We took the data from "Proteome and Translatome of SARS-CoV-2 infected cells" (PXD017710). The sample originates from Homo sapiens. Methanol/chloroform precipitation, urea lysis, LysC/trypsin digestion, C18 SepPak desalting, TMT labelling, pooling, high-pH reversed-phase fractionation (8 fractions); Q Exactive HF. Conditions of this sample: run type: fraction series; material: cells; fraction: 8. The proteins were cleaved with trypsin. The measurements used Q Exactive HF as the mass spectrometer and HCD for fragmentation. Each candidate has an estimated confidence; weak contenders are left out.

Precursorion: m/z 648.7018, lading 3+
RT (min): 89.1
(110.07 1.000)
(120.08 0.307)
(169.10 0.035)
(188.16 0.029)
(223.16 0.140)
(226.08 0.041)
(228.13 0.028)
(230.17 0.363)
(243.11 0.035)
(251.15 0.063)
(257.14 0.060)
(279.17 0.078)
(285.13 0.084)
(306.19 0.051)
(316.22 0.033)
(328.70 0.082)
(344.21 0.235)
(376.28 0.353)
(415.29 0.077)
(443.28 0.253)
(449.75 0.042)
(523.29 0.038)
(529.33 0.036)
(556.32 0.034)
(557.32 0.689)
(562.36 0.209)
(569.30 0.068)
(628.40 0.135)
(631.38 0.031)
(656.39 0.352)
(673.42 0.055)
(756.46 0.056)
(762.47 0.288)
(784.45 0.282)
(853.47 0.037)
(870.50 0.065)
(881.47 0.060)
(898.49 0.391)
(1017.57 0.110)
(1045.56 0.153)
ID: [+229.1629]-NVNVQNFHISWK[+229.1629] (0.99)
PTMs: a TMT 6/10/11-plex tag on the N-terminus and a TMT 6/10/11-plex tag on K12; Formula: C84[13C]8H140N22[15N]2O22; Mass error: +2.7 ppm; Bond coverage: 10 of 11; Organism: Homo sapiens; Neutral mass: 1943.084 Da; Residues the ladder does not order: I9-S10
What each peak is: 110.07 [immonium H]; 120.08 [immonium F]; 223.16 [int(HI-CO)]; 228.13 [int(VQ)]; 230.17 [whole tag]; 243.11 [int(QN)]; 251.15 [int(HI)]; 257.14 [int(FH-CO)]; 285.13 [int(FH)]; 316.22 [a1]; 344.21 [b1]; 376.28 [y1]; 415.29 [a2]; 443.28 [b2]; 529.33 [a3]; 557.32 [b3]; 562.36 [y2]; 628.40 [a4]; 631.38 [y3-H2O]; 656.39 [b4]; 756.46 [a5]; 762.47 [y4]; 784.45 [b5]; 870.50 [a6]; 881.47 [b6-NH3]; 898.49 [b6]; 1017.57 [a7]; 1045.56 [b7]